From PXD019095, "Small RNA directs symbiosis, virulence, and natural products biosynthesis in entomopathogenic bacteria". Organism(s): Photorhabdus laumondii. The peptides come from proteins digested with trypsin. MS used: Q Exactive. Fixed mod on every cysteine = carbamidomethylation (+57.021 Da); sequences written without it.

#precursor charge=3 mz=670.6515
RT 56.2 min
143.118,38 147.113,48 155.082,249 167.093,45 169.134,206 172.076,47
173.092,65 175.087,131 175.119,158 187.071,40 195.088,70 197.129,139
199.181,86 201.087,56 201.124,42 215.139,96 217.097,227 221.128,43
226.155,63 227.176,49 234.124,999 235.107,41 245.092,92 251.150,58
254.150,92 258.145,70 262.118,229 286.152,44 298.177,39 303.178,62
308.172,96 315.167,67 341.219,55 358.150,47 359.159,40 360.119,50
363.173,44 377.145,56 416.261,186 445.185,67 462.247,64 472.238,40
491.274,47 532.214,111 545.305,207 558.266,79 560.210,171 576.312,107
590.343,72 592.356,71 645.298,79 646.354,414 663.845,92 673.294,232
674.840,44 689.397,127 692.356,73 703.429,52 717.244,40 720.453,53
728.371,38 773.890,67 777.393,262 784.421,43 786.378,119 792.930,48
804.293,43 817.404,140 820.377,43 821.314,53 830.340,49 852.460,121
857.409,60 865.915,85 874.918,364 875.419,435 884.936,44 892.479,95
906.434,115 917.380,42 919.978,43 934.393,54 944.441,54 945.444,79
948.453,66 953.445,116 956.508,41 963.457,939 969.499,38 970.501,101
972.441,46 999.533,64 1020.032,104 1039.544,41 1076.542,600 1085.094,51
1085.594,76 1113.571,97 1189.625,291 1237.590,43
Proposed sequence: NFDSYGHLIGEMTELQR [very strong]
Formula: C87H132N24O29S
Monoisotopic mass: 2008.9313 Da
Explained intensity: 59%
From protein: Selenide, water dikinase (selD, Q7N406)
Protein positions: 276-292
Taxon: Photorhabdus laumondii
Neutral mass: 2008.933 Da
Order taken from the database: none
Interpreted peaks:
m/z 175.119: y1 +R
m/z 303.178: y2 +Q
m/z 416.261: y3 +L
m/z 545.305: y4 +E
m/z 646.354: y5 +T
m/z 777.393: y6 +M
m/z 906.434: y7 +E
m/z 963.457: y8 +G
m/z 1076.542: y9 +I
m/z 1189.625: y10 +L
m/z 663.845: y11 2+ +H
m/z 692.356: y12 2+ +G
m/z 773.890: y13 2+ +Y
m/z 817.404: y14 2+ +S
m/z 874.918: y15 2+ +D
m/z 948.453: y16 2+ +F
m/z 262.118: b2 +NF
m/z 377.145: b3 +D
m/z 821.314: b7
m/z 286.152: y2-NH3
m/z 315.167: y5-NH3 2+
m/z 945.444: y8-H2O
m/z 865.915: y15-H2O 2+
m/z 245.092: b2-NH3
m/z 360.119: b3-NH3
m/z 804.293: b7-NH3
m/z 917.380: b8-NH3
m/z 234.124: a2
m/z 167.093: int GH-CO
m/z 187.071: int GE
m/z 195.088: int GH
m/z 199.181: int LI-CO
m/z 227.176: int LI
m/z 251.150: int HL
m/z 308.172: int GHL
m/z 358.150: int YGH
m/z 445.185: int SYGH
m/z 472.238: int TELQ
m/z 875.419: y15 2+ isotope